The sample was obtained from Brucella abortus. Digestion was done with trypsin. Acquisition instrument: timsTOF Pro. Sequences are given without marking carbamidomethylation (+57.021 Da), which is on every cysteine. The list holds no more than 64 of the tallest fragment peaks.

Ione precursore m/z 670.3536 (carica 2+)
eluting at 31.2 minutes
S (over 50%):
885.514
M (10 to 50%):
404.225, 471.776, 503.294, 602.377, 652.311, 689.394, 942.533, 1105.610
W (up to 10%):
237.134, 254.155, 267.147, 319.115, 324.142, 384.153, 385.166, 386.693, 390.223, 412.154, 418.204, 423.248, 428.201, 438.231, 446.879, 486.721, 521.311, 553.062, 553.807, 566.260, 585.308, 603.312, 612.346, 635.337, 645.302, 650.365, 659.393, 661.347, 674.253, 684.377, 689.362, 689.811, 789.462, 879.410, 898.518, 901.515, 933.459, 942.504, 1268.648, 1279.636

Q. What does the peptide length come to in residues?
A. 13 residues long.

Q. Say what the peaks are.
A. internal YYG at 384.153, y4 at 404.225, y10²⁺ at 471.776, y5 at 503.294, parent-H2O²⁺ at 661.347, y7 at 689.394, y9 at 885.514, y10 at 942.533, y11 at 1105.610, y12 at 1268.648

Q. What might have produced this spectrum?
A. AYYGPVSVVGTAR, very strong

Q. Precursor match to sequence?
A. m/z calculated: 670.3539. Resulting error: -0.4 ppm.